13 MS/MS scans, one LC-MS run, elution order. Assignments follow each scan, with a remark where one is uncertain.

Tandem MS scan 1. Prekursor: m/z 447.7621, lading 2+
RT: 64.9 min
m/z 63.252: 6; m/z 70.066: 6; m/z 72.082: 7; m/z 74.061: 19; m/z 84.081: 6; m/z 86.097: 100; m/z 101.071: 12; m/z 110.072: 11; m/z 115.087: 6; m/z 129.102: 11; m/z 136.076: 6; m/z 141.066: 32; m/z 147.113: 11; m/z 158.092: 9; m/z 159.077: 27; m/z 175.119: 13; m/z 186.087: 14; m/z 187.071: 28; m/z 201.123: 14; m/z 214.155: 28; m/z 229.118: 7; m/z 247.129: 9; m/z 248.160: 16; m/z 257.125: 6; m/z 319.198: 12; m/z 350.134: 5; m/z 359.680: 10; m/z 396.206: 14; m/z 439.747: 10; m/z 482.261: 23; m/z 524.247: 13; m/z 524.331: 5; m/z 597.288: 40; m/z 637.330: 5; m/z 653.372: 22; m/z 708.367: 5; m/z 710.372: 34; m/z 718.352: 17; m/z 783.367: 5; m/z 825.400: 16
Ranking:
1. [Carbamidomethyl]-AIEVIHR - 55%
2. anything else - 45%
Ions assigned: imm V = 72.082, imm L/I = 86.097, a1 = 101.071, imm H = 110.072, y1-NH3 = 158.092, y1 = 175.119, a2 = 214.155, y4 = 524.331, y5 = 653.372

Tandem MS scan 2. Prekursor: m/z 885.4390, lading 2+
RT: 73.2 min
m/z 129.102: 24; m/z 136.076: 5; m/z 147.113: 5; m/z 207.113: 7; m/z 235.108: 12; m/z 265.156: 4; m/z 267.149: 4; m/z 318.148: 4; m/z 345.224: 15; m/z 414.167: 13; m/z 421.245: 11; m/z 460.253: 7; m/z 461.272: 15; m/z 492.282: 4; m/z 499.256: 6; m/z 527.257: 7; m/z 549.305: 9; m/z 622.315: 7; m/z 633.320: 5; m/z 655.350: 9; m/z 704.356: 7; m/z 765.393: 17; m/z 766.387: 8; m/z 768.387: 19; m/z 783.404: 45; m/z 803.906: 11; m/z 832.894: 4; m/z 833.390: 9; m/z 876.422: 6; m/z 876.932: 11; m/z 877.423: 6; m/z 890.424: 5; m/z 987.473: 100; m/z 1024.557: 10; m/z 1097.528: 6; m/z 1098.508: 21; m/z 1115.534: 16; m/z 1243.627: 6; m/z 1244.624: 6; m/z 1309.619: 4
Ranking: not identified

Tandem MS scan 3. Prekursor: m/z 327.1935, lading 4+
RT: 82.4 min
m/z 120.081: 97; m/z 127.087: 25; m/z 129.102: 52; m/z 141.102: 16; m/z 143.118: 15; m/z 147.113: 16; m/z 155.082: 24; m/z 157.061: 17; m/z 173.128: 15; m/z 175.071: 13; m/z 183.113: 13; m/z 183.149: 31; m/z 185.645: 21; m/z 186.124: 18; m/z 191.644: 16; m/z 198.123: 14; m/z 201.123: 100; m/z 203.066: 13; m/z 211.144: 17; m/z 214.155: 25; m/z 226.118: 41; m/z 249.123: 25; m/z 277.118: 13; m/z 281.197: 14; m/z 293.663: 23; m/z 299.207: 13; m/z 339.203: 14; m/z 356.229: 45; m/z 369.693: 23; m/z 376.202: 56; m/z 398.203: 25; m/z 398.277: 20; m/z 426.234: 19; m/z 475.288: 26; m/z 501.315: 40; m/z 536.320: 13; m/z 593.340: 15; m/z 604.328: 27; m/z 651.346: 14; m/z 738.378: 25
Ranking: none found

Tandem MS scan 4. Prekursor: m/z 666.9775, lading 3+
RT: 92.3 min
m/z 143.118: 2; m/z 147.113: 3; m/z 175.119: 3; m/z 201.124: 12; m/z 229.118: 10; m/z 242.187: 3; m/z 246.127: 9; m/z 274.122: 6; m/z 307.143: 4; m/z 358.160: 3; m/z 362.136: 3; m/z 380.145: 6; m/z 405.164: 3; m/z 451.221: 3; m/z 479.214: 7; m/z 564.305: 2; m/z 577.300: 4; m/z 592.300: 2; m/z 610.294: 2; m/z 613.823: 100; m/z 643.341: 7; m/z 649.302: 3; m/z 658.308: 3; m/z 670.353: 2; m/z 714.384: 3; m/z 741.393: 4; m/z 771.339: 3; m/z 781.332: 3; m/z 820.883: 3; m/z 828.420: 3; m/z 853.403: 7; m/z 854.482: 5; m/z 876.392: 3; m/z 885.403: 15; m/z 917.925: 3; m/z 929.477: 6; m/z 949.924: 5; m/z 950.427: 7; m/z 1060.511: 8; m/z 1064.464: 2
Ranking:
1. VEEVLRGDTAM[Oxidation]NC[Carbamidomethyl]SLC[Carbamidomethyl]K picked at isotope +1 - 90%
Order not shown by the fragments: L5-M11, N12-L15
Ions assigned: y1 = 147.113, a2 = 201.124, b2 = 229.118, y2 = 307.143, b3 = 358.160, y13^2 = 771.339, y6 = 781.332, y14^2 = 820.883, y15-CH4SO^2 = 853.403, y15-H2O^2 = 876.392, y15^2 = 885.403, y16-CH4SO^2 = 917.925, y16^2 = 949.924, y16^2 M+1 = 950.427

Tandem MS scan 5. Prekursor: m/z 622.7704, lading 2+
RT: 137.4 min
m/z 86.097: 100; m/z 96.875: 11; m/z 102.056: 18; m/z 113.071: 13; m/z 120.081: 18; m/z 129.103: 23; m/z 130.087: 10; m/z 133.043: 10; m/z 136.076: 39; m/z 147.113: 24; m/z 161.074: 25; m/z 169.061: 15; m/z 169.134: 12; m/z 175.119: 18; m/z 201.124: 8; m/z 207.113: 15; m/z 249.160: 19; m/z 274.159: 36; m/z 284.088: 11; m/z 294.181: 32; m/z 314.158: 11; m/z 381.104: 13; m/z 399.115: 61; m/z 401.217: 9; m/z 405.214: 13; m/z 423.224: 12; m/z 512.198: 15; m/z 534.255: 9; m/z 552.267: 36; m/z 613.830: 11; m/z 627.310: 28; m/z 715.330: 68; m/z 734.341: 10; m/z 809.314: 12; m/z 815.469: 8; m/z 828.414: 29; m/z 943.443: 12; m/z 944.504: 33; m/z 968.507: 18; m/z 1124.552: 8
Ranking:
1. EGN[Deamidated]DLYEEFK - 99%
Precursor mass error: +1.4 ppm | Order not shown by the fragments: E1-N3
Ions assigned: imm L/I = 86.097, a1 = 102.056, imm F = 120.081, y1-H2O = 129.103, y1-NH3 = 130.087, imm Y = 136.076, y1 = 147.113, b2-H2O = 169.061, b3-H2O = 284.088, y2 = 294.181, b4-H2O = 399.115, y3-H2O = 405.214, y3 = 423.224, b5-H2O = 512.198, y4-H2O = 534.255, y4 = 552.267, y5 = 715.330, y6 = 828.414, y7 = 943.443

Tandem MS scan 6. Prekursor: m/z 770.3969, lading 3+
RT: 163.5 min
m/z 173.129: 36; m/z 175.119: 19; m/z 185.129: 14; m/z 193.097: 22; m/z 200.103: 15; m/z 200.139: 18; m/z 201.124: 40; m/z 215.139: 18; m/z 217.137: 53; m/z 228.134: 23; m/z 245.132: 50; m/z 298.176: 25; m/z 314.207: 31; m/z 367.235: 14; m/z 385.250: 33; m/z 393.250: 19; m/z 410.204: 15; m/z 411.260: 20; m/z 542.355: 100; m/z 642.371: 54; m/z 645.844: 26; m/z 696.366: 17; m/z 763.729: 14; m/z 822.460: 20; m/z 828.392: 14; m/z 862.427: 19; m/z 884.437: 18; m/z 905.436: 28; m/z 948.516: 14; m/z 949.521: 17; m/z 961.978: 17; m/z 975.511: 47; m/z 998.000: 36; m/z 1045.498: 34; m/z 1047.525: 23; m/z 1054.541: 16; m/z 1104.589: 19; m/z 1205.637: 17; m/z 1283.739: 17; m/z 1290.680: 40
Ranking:
1. SLLALSDSETPEEISVNHPLR picked at isotope +2 - 90%
Order not shown by the fragments: S1-L2, A4-L5, S6-E9, P11-I14, S15-H18, P19-L20
Ions assigned: a2 = 173.129, y1 = 175.119, b2 = 201.124, b3 = 314.207, b4-H2O = 367.235, y11^2 = 645.844, y12^2 = 696.366, parent-H2O^3 = 763.729, y7 = 822.460, y16^2 = 905.436, b18^2 = 961.978, y11 = 1290.680

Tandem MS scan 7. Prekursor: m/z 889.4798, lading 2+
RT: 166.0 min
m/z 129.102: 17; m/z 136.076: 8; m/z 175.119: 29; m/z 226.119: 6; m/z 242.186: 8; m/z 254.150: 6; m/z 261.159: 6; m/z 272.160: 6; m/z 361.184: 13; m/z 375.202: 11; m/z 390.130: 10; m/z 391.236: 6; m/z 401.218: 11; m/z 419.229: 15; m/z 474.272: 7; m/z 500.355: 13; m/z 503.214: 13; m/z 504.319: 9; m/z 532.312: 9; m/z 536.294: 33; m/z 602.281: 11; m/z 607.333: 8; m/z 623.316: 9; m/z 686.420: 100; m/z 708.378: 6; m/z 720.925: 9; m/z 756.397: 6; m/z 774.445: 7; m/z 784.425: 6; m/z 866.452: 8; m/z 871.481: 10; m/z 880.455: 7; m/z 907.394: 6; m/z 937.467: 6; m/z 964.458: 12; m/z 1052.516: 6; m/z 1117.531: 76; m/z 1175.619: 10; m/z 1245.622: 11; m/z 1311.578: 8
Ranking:
1. LASFLKPLGC[Carbamidomethyl]TLDADR picked at isotope +1 - 90%
Order not shown by the fragments: L1-S3, P7-L8, G9-D13, A14-D15
Ions assigned: y1 = 175.119, b3-H2O = 254.150, b3 = 272.160, y3 = 361.184, a4 = 391.236, b4-H2O = 401.218, b4 = 419.229, a5 = 504.319, b5 = 532.312, y11^2 = 623.316, parent-NH3^2 = 880.455, y8 = 907.394, y10 = 1117.531, y11 = 1245.622

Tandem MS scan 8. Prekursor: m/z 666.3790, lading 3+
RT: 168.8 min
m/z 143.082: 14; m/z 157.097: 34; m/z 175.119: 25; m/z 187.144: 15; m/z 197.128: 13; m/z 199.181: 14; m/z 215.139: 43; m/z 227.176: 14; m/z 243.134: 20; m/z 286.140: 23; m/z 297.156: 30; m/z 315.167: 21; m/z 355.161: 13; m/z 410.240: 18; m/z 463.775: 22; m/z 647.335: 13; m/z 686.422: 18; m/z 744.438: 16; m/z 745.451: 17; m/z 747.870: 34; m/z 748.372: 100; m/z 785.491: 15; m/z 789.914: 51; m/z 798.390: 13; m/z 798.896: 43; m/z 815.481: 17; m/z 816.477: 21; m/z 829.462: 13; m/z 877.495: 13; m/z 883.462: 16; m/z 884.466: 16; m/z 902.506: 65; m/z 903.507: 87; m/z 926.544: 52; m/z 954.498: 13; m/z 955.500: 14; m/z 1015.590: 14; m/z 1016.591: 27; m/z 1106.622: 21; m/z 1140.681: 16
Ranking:
1. LEDGTLAGVTLPQLEGVKR picked at isotope +1 - 60%
2. anything else - 40%
Ions assigned: y1 = 175.119, a2 = 215.139, b2 = 243.134, int(EGV) = 286.140, y8^2 = 463.775, y17^2 = 877.495, b18-H2O^2 = 902.506, y8 = 926.544, y10 = 1140.681

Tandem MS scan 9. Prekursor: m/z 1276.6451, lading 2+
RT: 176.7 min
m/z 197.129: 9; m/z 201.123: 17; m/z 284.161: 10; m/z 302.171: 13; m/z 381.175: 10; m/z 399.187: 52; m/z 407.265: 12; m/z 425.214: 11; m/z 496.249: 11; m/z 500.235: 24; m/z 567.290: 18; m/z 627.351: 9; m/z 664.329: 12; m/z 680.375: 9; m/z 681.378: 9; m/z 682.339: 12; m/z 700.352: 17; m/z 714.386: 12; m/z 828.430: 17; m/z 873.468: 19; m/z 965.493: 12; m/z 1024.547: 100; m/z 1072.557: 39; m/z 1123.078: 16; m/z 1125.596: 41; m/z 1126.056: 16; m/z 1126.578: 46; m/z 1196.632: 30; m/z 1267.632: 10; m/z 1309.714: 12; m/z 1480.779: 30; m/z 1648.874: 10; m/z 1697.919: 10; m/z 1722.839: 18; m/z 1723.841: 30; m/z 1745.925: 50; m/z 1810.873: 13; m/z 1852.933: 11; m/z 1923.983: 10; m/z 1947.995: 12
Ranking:
1. TVTPVSDP[Oxidation]C[Carbamidomethyl]VGNLATPVNSGYFIK - 75%
2. anything else - 25%
Ions assigned: int(PV) = 197.129, b2 = 201.123, b3-H2O = 284.161, b3 = 302.171, int(PVSD) = 399.187, y3 = 407.265, y5 = 627.351, b7-H2O = 682.339, b7 = 700.352, y6 = 714.386, y7 = 828.430, y9 = 1024.547, y10 = 1125.596, y21^2 = 1126.056, y11 = 1196.632, parent-H2O^2 = 1267.632, y12 = 1309.714, y14 = 1480.779, y16-NH3 = 1722.839, y16-NH3 M+1 = 1723.841, y17 = 1852.933

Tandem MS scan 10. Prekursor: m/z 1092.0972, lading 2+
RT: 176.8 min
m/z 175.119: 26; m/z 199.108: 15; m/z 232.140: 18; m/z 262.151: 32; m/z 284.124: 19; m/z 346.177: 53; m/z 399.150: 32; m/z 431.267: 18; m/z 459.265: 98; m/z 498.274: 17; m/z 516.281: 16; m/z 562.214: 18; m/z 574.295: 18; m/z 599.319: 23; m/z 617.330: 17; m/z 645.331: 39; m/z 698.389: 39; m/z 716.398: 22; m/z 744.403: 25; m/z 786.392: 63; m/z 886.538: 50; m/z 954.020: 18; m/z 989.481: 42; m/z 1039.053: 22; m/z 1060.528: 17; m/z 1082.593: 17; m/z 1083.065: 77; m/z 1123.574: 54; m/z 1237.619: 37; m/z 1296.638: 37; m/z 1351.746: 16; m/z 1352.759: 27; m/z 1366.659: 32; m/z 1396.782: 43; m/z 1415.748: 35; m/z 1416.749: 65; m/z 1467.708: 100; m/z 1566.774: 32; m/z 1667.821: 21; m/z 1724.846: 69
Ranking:
1. RLGAIC[Carbamidomethyl]DAVQPDLIVGIESR picked at isotope +1 - 60%
2. anything else - 40%
Ions assigned: y1 = 175.119, y2 = 262.151, b7 = 786.392, y8 = 886.538, parent-NH3^2 = 1083.065, b12 = 1296.638, y13 = 1396.782

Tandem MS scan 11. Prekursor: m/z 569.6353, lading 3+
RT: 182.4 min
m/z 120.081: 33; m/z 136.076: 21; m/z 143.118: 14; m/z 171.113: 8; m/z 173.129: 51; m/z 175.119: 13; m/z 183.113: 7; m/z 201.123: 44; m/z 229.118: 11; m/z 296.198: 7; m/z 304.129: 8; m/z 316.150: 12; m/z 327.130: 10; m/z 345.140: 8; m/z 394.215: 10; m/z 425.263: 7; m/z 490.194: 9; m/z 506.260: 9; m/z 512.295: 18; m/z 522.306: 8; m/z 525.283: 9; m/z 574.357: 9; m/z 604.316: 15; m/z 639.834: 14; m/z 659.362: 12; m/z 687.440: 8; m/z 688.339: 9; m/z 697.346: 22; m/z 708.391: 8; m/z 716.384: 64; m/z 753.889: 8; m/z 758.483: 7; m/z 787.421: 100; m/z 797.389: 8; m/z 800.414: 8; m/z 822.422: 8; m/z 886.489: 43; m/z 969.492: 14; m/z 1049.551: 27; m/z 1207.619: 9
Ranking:
1. LSIDAGTYVAGFSHLR - 99%
Precursor mass error: +3.1 ppm | Specificity: one end was not made by the enzyme | Order not shown by the fragments: L1-S2, G6-T7, H14-L15
Ions assigned: imm F = 120.081, imm Y = 136.076, int(VA-CO) = 143.118, int(VA) = 171.113, a2 = 173.129, y1 = 175.119, b2-H2O = 183.113, b2 = 201.123, int(ID) = 229.118, b3-H2O = 296.198, int(SID) = 316.150, int(DAGT) = 345.140, y7^2 = 394.215, y3 = 425.263, y4 = 512.295, y9^2 = 525.283, y11^2 = 604.316, y12^2 = 639.834, y5 = 659.362, y13-H2O^2 = 688.339, y13^2 = 697.346, y6 = 716.384, y14^2 = 753.889, y7 = 787.421, y8 = 886.489, y9 = 1049.551, y11 = 1207.619

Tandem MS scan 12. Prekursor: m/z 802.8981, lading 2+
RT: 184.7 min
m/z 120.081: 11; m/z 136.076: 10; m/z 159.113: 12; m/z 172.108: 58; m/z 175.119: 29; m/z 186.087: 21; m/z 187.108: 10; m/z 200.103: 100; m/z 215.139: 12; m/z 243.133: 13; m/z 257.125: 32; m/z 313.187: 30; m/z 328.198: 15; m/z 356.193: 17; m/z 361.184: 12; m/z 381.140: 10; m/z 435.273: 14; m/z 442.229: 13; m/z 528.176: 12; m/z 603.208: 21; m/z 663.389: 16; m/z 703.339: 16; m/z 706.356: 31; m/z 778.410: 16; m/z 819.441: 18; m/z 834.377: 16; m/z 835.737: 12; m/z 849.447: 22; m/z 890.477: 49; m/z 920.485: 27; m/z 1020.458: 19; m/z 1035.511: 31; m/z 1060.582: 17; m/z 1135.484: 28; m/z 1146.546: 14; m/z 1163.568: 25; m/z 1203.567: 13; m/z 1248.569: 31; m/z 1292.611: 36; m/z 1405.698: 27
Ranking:
1. [Carbamidomethyl]-AALEQDAADLDFLR - 70%
2. anything else - 30%
Ions assigned: imm F = 120.081, a2 = 172.108, y1 = 175.119, b2 = 200.103, int(LE-CO) = 215.139, int(LE) = 243.133, b3 = 313.187, y3 = 435.273, b4 = 442.229, y5 = 663.389, y6 = 778.410, y7 = 849.447, y8 = 920.485, y9 = 1035.511, y10-NH3 = 1146.546, y10 = 1163.568, y11 = 1292.611, y12 = 1405.698

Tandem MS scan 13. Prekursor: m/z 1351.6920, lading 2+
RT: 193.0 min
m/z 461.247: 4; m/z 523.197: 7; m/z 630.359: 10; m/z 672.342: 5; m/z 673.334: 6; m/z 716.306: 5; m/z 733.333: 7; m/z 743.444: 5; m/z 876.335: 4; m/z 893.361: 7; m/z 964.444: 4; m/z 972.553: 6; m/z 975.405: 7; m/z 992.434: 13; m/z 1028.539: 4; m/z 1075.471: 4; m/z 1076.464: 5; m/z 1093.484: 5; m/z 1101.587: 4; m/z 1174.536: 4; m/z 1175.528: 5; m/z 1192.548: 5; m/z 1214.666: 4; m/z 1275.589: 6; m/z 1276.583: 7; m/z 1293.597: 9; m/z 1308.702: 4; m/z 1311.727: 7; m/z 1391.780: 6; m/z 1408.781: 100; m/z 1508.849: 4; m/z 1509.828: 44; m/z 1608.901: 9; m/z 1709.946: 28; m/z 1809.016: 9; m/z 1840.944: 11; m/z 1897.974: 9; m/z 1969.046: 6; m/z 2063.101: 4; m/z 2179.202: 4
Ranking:
1. FNM[Oxidation]NPLC[Carbamidomethyl]VTVTPPLETQLGAQNLK picked at isotope +1 - 99%
Order not shown by the fragments: F1-N4, P5-L6, T16-Q17, G19-K24
Ions assigned: b4 = 523.197, y6 = 630.359, b6-NH3 = 716.306, b6 = 733.333, y7 = 743.444, b7-NH3 = 876.335, b7 = 893.361, a8 = 964.444, y9 = 972.553, b8-NH3 = 975.405, b8 = 992.434, b9-H2O = 1075.471, b9-NH3 = 1076.464, b9 = 1093.484, y10 = 1101.587, b10-H2O = 1174.536, b10-NH3 = 1175.528, b10 = 1192.548, y11 = 1214.666, b11-H2O = 1275.589, b11-NH3 = 1276.583, b11 = 1293.597, y12 = 1311.727, y13 = 1408.781, y14 = 1509.828, y15 = 1608.901, y16 = 1709.946, y17 = 1809.016, y18 = 1969.046, y20 = 2179.202

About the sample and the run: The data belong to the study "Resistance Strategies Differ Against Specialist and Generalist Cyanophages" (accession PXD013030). Sample conditions: organism: Synechococcus; treatment: cyanophage infection. Enzymatic digestion was performed using trypsin. The spectra come from Q Exactive, and fragmentation was by HCD.